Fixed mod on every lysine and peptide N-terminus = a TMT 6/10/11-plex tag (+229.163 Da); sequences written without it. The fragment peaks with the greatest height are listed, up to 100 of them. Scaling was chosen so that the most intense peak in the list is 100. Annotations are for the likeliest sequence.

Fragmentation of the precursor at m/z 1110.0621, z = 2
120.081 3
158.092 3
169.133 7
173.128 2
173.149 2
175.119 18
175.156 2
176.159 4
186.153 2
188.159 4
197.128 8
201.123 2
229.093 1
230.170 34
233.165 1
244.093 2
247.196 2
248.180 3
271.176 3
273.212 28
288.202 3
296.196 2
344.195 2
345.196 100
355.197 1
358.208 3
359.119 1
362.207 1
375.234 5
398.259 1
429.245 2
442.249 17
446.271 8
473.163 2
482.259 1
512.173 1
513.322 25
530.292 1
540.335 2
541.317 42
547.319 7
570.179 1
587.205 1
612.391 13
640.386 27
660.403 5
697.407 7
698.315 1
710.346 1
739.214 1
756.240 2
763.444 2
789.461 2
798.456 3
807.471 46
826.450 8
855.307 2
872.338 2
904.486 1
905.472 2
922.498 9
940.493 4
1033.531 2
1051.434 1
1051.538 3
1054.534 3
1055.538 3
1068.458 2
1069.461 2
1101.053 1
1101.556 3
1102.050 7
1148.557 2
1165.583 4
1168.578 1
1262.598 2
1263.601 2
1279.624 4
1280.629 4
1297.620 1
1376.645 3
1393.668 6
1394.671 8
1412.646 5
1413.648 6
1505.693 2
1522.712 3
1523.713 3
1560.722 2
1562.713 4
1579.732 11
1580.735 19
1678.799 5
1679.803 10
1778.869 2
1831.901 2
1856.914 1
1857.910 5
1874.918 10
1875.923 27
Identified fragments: 345.20: b1 | 807.47: y7 | 541.32: b3 | 230.17: tag ion | 640.39: b4 | 513.32: a3 | 1580.74: y14 isotope | 175.12: y1 | 442.25: b2 | 612.39: a4 | 1579.73: y14 | 1874.92: y17 | 1679.80: y15 isotope | 922.50: y8 | 197.13: PV internal | 826.45: b6 | 1394.67: y12 isotope | 446.27: y4 | 547.32: y5 | 697.41: b5 | 169.13: PV-28 internal | 1393.67: y12 | 1413.65: b11 isotope | 375.23: y3 | 1678.80: y15 | 660.40: y6 | 1412.65: b11 | 1857.91: y17-17 | 940.49: b7 | 1165.58: y10 | 1562.71: y14-17 | 1280.63: y11 isotope | 1279.62: y11 | 1523.71: y13 isotope | 288.20: y2 | 1051.54: y9 | 120.08: imm F | 271.18: y2-17 | 158.09: y1-17 | 358.21: y3-17 | 798.46: a6 | 1522.71: y13 | 1376.65: y12-17 | 1055.54: b8 isotope | 1054.53: b8 | 1263.60: y11-17 isotope | 344.20: FLT-18 internal | 1262.60: y11-17 | 789.46: y7-18 | 429.25: y4-17 | 1148.56: y10-17 | 173.13: SL-28 internal | 905.47: y8-17 | 1033.53: y9-18 | 296.20: PVV internal | 244.09: EN internal | 201.12: SL internal | 473.16: NNED internal | 1505.69: y13-17 | 904.49: y8-18 | 1168.58: b9 | 1297.62: b10 | 482.26: PVVGE internal | 229.09: NN internal | 1856.91: y17-18 | 359.12: NED internal | 530.29: y5-17 | 362.21: FLT internal | 1101.05: prec-18^2+
Putative peptide: DPVVGENNNEDFLTASLR [very strong]
Formula: C92[13C]4H152N25[15N]O34
Intensity explained: 83%
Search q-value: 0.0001
Stretches of unproven order: none

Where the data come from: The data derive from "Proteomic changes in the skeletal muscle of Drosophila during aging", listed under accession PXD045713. Sample from Drosophila melanogaster. Experimental condition: run type: fraction series; strain: w1118; material: thorax (skeletal muscle), male; mixed conditions: age 1 week and 8 weeks; fraction: 6. Proteins were proteolysed with trypsin. Tandem mass spectra were obtained on Orbitrap Fusion by means of HCD fragmentation.